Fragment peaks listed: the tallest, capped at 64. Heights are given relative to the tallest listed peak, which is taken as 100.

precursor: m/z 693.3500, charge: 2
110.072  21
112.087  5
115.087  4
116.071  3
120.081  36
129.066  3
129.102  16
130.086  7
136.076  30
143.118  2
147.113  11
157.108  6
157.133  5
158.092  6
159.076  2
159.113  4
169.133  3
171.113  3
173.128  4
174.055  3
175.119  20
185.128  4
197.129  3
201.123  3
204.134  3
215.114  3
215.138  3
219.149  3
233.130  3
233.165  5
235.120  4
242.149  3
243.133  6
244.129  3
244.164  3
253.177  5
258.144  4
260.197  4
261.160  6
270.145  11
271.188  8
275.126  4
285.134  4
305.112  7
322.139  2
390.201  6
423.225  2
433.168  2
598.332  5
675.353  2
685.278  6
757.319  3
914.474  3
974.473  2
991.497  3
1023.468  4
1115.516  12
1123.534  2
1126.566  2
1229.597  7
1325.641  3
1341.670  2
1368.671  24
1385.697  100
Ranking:
- RPW(diox)ALTFSYGR, probability 40%
- other, probability 60%
Neutral mass: 1384.685 Da
Fragment annotation: imm(R-NH3) (112.087), imm(F) (120.081), imm(Y) (136.076), y1-H2O (157.108), y1-NH3 (158.092), y1 (175.119), y2-NH3 (215.114), y8 (914.474), b8-NH3 (974.473), b8 (991.497), y9-NH3 (1115.516), y10 (1229.597), prec (1385.697)

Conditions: The study's record names Spodoptera frugiperda and Trichoplusia ni. Digestion was done with trypsin. Where isotope peaks gave a fragment's charge, it was converted to its singly charged m/z.